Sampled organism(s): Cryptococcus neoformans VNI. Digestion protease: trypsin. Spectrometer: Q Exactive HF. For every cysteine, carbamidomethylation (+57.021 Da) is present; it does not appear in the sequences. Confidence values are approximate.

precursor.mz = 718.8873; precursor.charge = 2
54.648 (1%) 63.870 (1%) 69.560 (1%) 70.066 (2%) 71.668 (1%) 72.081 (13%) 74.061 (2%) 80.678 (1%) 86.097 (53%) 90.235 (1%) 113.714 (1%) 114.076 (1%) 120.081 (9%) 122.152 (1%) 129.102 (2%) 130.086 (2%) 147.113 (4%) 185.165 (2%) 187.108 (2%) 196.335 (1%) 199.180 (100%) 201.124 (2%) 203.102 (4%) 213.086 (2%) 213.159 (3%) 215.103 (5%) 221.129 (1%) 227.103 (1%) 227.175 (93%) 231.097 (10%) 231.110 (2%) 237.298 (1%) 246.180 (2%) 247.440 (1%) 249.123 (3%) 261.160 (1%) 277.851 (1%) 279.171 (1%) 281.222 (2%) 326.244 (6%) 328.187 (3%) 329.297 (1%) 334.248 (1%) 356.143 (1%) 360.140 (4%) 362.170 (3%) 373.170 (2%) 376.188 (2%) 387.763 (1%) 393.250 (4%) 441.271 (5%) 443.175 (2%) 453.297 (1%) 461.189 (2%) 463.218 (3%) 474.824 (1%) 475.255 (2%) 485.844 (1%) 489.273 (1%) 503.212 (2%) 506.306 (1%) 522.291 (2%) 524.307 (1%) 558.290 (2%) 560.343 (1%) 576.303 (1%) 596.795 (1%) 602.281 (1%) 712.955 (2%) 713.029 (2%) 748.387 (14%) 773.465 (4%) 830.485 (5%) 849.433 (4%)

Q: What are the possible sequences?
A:
#1 LIVDFTPEEFVK | high

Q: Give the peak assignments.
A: 199.180: a2, 227.175: b2, 86.097: imm. L/I, 748.387: y6, 72.081: imm. V, 120.081: imm. F, 326.244: b3, 441.271: b4, 215.103: int VD, 147.113: y1, 849.433: y7, 393.250: y3, 463.218: int VDFT, 249.123: int FT, 328.187: int IVD, 362.170: int VDF, 213.159: int IV, 185.165: int IV-CO, 70.066: imm. P, 187.108: int VD-CO, 130.086: y1-NH3, 129.102: y1-H2O, 522.291: y4, 246.180: y2, 74.061: imm. T, 231.110: int FT-H2O, 475.255: int IVDF, 376.188: int EFV, 503.212: int PEEF, 596.795: y10-H2O++, 227.103: int PE, 602.281: int PEEFV, 356.143: int PEE, 221.129: int FT-CO